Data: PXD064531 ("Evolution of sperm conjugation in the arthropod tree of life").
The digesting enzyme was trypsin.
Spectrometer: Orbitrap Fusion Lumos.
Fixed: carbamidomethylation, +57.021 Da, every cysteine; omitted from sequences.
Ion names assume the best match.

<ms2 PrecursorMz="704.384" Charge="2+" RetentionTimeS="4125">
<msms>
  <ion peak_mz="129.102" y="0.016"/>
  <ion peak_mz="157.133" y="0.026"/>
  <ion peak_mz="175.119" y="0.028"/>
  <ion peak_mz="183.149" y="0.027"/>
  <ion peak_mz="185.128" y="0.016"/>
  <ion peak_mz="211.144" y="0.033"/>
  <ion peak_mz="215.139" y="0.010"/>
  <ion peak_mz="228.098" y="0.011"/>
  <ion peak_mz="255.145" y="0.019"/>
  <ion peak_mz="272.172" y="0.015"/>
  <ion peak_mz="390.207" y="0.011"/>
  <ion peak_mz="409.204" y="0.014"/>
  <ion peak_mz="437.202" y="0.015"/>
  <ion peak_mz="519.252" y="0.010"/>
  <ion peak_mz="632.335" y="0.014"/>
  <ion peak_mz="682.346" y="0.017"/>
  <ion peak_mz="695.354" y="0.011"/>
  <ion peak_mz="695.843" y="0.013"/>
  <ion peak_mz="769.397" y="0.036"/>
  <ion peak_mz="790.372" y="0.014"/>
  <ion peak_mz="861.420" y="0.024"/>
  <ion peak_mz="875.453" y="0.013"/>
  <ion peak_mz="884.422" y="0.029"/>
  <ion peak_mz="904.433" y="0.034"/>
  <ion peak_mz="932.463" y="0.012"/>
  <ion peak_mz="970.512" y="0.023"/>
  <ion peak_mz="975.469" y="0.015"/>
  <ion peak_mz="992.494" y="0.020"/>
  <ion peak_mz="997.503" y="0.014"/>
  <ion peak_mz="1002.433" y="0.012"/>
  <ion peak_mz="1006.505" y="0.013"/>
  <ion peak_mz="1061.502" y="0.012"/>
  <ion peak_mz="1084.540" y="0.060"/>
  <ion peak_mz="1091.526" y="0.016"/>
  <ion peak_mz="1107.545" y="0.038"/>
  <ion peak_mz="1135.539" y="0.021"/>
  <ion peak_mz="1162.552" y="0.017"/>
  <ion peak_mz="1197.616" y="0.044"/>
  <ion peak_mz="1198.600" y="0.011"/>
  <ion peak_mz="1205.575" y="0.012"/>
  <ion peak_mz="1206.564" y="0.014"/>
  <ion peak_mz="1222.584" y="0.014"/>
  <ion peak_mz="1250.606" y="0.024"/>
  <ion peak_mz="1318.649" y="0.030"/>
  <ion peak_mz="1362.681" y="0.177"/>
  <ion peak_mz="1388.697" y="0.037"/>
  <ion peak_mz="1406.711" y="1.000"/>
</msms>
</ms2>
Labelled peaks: y1 +R 175.119; y3 +SQ 390.207; y4 +E 519.252; y5 +I 632.335; y6 +H 769.397; y7 +D 884.422; y8 +L 997.503; y9 +S 1084.540; y10 +L 1197.616; b2 +PL 211.144; a2 183.149
Candidate sequences:
  PLLSLDHIESQR (prob. 90%)
Mods: none | Elemental formula: C61H102N18O20 | Matched intensity: 15% | Observed mass: 1406.753 Da